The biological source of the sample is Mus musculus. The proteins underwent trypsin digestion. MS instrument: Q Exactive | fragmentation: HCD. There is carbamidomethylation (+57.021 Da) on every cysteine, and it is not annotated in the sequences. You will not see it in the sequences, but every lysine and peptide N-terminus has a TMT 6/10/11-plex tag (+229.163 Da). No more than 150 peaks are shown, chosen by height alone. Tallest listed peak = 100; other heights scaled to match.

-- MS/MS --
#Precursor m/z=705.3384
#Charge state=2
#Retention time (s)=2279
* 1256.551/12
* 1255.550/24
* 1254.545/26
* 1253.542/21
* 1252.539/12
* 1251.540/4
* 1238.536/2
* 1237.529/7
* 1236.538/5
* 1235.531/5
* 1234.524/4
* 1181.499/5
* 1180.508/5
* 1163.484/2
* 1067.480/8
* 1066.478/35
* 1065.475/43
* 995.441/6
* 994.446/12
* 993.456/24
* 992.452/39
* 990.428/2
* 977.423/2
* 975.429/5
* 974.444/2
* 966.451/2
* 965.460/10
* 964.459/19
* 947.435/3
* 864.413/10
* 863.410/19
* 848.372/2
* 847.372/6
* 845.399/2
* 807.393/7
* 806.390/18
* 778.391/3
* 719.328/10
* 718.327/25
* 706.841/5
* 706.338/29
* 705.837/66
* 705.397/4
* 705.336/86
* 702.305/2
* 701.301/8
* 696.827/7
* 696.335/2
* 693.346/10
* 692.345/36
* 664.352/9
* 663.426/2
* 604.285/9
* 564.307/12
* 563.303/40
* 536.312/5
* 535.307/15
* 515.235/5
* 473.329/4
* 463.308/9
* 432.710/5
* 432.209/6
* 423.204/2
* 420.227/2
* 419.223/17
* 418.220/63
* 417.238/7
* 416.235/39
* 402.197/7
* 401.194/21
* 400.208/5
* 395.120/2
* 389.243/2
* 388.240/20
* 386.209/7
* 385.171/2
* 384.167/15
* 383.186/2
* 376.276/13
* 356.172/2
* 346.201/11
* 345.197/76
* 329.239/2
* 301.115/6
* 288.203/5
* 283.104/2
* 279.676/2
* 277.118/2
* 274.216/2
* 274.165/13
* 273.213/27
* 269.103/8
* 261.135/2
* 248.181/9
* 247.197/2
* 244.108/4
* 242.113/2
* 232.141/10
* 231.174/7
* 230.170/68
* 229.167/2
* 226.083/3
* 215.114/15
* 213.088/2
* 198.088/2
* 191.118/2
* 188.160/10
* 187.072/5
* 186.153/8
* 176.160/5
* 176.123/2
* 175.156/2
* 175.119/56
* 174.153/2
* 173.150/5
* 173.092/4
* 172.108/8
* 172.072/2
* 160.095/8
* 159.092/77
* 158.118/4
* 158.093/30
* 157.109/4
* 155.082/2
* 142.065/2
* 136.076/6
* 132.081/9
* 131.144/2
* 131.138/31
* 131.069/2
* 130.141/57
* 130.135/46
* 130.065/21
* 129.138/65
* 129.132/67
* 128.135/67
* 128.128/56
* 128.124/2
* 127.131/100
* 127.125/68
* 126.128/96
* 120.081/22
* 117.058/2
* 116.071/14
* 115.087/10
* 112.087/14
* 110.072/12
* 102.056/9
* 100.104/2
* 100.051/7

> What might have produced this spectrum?
DAFENGEWGR
Probability correct: 0.99

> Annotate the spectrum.
Imm-E (102.056), Imm-R-NH3 (112.087), Imm-F (120.081), reporter ion (126.128), reporter ion (127.125), reporter ion (127.131), reporter ion (128.124), reporter ion (128.128), reporter ion (128.135), reporter ion (129.132), reporter ion (129.138), reporter ion (130.135), reporter ion (130.141), reporter ion (131.138), reporter ion (131.144), y1-H2O (157.109), y1-NH3 (158.093), Imm-W (159.092), Imm-W isotope (160.095), internal NG (172.072), y1 (175.119), y1 isotope (176.123), internal GE (187.072), y2-NH3 (215.114), cleaved tag (230.170), cleaved tag isotope (231.174), y2 (232.141), internal WG (244.108), internal FE (277.118), internal ENG-H2O (283.104), internal ENG (301.115), b1 (345.197), b1 isotope (346.201), a2 (388.240), a2 isotope (389.243), y3-H2O (400.208), y3-NH3 (401.194), y3-NH3 isotope (402.197), b2 (416.235), b2 isotope (417.238), y3 (418.220), y3 isotope (419.223), y3 2nd isotope (420.227), a3 (535.307), a3 isotope (536.312), b3 (563.303), b3 isotope (564.307), y5 (604.285), a4 (664.352), b4 (692.345), b4 isotope (693.346), precursor-H2O²⁺ (696.335), precursor-NH3²⁺ (696.827), y6-NH3 (701.301), y6-NH3 isotope (702.305), precursor²⁺ (705.336), precursor²⁺ isotope (705.837), precursor²⁺ 2nd isotope (706.338), precursor²⁺ 3rd isotope (706.841), y6 (718.327), y6 isotope (719.328), a5 (778.391), b5 (806.390), b5 isotope (807.393), b6-H2O (845.399), y7 (847.372), y7 isotope (848.372), b6 (863.410), b6 isotope (864.413), a7 (964.459), a7 isotope (965.460), b7-H2O (974.444), b7-NH3 (975.429), b7 (992.452), b7 isotope (993.456), y8 (994.446), y8 isotope (995.441), y9 (1065.475), y9 isotope (1066.478), y9 2nd isotope (1067.480)

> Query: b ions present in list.
b1, b2, b3, b4, b5, b6 and b7.

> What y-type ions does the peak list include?
y1, y2, y3, y5, y6, y7, y8 and y9.

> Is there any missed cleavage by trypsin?
None were missed.

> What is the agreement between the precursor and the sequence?
The error is +3.4 ppm relative to the theoretical m/z of 705.3360.